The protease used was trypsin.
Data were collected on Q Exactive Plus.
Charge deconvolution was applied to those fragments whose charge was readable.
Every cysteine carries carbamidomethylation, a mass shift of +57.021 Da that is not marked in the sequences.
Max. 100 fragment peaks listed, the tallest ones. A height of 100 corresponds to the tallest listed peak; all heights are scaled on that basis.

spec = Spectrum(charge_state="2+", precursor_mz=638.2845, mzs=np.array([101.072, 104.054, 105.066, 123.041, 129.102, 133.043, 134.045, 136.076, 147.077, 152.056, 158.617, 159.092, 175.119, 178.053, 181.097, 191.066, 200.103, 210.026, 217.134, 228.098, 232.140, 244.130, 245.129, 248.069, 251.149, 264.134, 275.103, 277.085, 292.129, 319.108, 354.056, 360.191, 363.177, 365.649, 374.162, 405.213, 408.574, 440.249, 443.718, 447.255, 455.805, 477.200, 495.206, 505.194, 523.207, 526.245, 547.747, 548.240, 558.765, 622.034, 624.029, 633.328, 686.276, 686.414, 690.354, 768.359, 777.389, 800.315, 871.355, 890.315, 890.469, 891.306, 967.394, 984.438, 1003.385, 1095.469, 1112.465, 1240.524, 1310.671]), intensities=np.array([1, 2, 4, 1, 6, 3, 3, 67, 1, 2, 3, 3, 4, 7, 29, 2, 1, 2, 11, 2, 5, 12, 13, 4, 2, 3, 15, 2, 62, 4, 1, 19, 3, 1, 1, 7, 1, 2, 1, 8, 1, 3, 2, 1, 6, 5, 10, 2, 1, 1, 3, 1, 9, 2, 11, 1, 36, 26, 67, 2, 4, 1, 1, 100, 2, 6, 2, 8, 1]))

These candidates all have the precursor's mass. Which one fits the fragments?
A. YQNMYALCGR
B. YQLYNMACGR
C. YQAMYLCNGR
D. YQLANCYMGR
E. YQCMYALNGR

D, namely YQLANCYMGR.

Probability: 99%
Peak annotations: 101.072 imm Q; 104.054 imm M; 133.043 imm C(cam); 136.076 imm Y; 175.119 y1; 232.140 y2; 264.134 a2; 275.103 b2-NH3; 292.129 b2; 363.177 y3; 405.213 b3; 526.245 y4; 548.240 y9-NH3++; 686.276 y5; 800.315 y6; 871.355 y7; 984.438 y8; 1095.469 y9-NH3